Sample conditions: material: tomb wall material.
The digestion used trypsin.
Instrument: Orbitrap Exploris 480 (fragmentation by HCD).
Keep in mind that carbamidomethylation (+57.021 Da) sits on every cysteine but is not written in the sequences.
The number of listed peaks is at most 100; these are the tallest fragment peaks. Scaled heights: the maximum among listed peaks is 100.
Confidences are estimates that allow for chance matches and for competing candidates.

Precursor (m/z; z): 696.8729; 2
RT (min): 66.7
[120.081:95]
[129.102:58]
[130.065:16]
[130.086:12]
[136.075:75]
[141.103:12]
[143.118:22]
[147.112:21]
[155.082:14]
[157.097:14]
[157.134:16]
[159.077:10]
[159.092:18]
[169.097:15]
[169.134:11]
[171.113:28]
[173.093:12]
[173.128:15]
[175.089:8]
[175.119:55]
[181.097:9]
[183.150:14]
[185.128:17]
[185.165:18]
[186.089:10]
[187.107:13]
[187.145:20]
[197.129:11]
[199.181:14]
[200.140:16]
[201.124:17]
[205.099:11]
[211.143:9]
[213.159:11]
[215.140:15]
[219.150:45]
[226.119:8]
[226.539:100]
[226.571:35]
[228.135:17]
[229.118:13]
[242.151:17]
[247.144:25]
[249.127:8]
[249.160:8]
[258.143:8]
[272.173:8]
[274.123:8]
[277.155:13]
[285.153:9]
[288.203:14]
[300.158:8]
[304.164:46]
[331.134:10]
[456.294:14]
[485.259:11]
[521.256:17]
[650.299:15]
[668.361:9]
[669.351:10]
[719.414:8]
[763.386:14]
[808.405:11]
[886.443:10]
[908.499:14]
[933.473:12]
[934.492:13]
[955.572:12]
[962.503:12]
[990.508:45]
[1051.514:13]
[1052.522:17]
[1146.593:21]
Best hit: VFGVGGLLESSAEK
Confidence in the match: 0.50
Other candidates: VFGVGGLIESSAEK (0.50)
Neutral mass: 1391.731 Da
Peaks accounted for, assuming the first:
- y1 +K, 147.11
- y5, 521.26
- y6 +E, 650.30
- y7 +L, 763.39
- y10 +GGL, 990.51
- y12 +GV, 1146.59
- b2 +VF, 247.14
- b3 +G, 304.16
- y1-H2O, 129.10
- y1-NH3, 130.09
- y2-H2O, 258.14
- a2, 219.15
- internal GGL, 228.14
- immonium F, 120.08